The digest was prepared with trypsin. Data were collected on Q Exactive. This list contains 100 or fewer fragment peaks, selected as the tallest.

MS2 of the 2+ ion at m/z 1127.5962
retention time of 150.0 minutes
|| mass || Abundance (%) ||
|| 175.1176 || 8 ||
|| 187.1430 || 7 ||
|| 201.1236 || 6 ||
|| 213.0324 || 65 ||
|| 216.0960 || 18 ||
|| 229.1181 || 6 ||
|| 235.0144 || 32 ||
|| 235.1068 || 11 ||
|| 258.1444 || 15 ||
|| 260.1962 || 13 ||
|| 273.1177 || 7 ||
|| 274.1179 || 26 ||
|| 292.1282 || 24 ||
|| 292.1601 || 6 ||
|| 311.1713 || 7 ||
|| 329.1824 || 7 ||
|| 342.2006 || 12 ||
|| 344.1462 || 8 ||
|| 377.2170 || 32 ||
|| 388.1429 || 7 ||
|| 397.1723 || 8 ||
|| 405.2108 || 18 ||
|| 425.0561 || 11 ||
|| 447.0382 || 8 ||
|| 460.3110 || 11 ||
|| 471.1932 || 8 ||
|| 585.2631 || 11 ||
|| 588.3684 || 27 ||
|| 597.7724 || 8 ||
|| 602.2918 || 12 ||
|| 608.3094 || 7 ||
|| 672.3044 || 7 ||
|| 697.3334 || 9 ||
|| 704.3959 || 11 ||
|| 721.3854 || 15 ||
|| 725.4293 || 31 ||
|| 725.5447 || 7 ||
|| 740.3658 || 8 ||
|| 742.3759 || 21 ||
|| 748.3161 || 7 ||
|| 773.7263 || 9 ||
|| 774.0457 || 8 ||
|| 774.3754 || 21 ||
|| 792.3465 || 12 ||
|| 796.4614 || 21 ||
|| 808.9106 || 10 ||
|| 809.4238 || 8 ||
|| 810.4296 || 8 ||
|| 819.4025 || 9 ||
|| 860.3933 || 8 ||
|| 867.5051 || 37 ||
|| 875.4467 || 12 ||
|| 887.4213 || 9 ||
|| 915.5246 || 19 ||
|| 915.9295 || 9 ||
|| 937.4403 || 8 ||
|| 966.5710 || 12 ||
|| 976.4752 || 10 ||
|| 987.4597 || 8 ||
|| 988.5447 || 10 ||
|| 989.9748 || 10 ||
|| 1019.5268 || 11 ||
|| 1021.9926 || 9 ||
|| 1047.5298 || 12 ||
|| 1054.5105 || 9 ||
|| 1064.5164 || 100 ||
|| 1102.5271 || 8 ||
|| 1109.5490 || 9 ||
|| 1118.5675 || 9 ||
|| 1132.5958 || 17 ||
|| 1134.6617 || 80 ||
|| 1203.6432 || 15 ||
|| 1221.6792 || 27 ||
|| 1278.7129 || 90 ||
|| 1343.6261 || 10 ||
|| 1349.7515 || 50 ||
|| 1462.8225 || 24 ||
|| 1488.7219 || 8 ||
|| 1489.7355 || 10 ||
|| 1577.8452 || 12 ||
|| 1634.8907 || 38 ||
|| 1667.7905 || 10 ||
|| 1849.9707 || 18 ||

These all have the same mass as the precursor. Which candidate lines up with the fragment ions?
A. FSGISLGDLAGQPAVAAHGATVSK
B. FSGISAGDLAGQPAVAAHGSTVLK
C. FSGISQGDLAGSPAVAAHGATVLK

Choice C (FSGISQGDLAGSPAVAAHGATVLK). Matching the b and y ions to the spectrum gives 5 for A, 9 for B and 20 for C.

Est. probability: 99%
Assigned peaks: 201.1236: internal IS; 216.0960: internal SQ; 229.1181: internal DL; 235.1068: b2; 258.1444: internal SGI; 260.1962: y2; 273.1177: internal SQG; 274.1179: b3-H2O; 292.1282: b3; 311.1713: internal ISQ-H2O; 329.1824: internal ISQ; 377.2170: a4; 388.1429: internal SQGD; 405.2108: b4; 460.3110: y4; 588.3684: y6; 602.2918: b6-H2O; 725.4293: y7; 792.3465: b8; 796.4614: y8; 809.4238: y18-NH3^2+; 867.5051: y9; 887.4213: b9-H2O; 966.5710: y10; 976.4752: b10; 1102.5271: b12-H2O; 1134.6617: y12; 1221.6792: y13; 1278.7129: y14; 1349.7515: y15; 1462.8225: y16; 1577.8452: y17; 1634.8907: y18; 1849.9707: y20